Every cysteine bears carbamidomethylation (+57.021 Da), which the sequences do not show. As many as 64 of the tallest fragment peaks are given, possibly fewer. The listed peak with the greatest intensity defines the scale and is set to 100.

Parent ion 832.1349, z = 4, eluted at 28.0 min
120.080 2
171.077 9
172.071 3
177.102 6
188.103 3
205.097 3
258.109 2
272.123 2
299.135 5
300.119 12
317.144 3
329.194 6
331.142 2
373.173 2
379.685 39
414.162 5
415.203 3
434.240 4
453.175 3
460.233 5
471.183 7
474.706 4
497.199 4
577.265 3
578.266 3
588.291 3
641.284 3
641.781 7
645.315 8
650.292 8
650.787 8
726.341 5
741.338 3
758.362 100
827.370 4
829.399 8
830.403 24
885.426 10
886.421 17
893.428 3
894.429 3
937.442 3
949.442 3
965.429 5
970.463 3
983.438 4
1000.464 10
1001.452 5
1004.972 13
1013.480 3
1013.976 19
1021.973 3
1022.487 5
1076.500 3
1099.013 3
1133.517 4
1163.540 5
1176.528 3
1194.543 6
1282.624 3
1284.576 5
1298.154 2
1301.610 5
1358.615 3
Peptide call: GFSGLDGAKGDAGPAGPKGEP(ox)GSP(ox)GENGAP(ox)GQMGPR, 70%
Neutral mass: 3324.510 Da
Interpreted peaks: imm F (120.080) | int P(ox)G (171.077) | int NG (172.071) | a2 (177.102) | b2 (205.097) | int P(ox)GS (258.109) | int P(ox)GQ (299.135) | int GEP(ox) (300.119) | y3 (329.194) | b4-H2O (331.142) | int SGLD (373.173) | y7^2+ (379.685) | int P(ox)GEN (414.162) | y8^2+ (415.203) | y4 (460.233) | int P(ox)GENG (471.183) | b6 (577.265) | y5 (588.291) | y13-H2O^2+ (641.284) | y13-NH3^2+ (641.781) | y6 (645.315) | y13^2+ (650.292) | y7-NH3 (741.338) | y7 (758.362) | y8 (829.399) | b20^2+ (885.426) | y9 (886.421) | b22^2+ (970.463) | y10-NH3 (983.438) | y10 (1000.464) | b23-H2O^2+ (1004.972) | b23^2+ (1013.976) | b12 (1076.500) | b25^2+ (1099.013) | b13 (1133.517) | b26^2+ (1163.540) | b29^2+ (1284.576) | b15 (1301.610)

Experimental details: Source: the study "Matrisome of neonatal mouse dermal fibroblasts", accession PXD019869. Organism: Mus musculus. Conditions of this sample: material: extracellular matrix deposited by neonatal dermal fibroblasts; genotype: wild type; extract: decellularized matrix, urea solubilized, deglycosylated, Lys-C/trypsin digest. Proteolysis: trypsin. The instrument used was LTQ Orbitrap Velos.